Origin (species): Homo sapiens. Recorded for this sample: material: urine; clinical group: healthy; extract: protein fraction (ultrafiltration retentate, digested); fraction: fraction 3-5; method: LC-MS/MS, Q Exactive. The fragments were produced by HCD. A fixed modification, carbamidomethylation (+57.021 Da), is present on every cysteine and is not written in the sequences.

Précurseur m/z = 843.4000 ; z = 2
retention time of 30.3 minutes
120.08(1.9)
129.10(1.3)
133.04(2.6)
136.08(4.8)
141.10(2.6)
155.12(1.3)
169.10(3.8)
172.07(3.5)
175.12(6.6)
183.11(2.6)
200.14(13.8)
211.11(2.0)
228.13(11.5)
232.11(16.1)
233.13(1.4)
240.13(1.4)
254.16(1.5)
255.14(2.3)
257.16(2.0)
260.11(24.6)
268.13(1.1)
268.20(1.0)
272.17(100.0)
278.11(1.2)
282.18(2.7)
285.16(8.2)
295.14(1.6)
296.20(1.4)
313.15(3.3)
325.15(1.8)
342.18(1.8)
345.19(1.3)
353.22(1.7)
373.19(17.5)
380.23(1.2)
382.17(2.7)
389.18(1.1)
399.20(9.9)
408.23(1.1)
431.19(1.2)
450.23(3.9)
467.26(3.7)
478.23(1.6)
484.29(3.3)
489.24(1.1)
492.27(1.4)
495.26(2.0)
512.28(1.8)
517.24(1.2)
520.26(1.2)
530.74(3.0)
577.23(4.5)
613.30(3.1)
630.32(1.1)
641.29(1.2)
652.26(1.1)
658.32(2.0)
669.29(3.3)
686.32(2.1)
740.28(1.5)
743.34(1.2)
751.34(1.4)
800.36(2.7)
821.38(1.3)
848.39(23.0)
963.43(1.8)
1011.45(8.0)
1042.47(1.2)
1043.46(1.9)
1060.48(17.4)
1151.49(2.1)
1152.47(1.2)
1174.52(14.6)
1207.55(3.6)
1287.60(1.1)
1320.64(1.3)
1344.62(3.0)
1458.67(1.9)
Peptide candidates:
#1 NLNGIYYPGGSYDPR - very high, 99%
Formula: C76H108N20O24 | Matched intensity: 59% | From protein: Fibrinogen alpha chain (FGA, P02671) | Protein's organism: Homo sapiens | Precursor neutral mass: 1684.785 Da
Fragment annotation: 272.17 y2, 848.39 y8, 1174.52 y10, 200.14 a2, 228.13 b2, 399.20 b4, 285.16 internal-LNG, 1011.45 y9, 175.12 y1, 136.08 Imm-Y, 577.23 internal-PGGSYD, 172.07 internal-NG, 484.29 a5, 1344.62 y12, 382.17 b4-NH3, 255.14 y2-NH3, 495.26 b5-NH3, 211.11 b2-NH3, 658.32 b6-NH3, 1458.67 y13, 342.18 b3, 512.28 b5, 325.15 b3-NH3, 254.16 y2-H2O, 751.34 y7, 821.38 b7-NH3, 1287.60 y11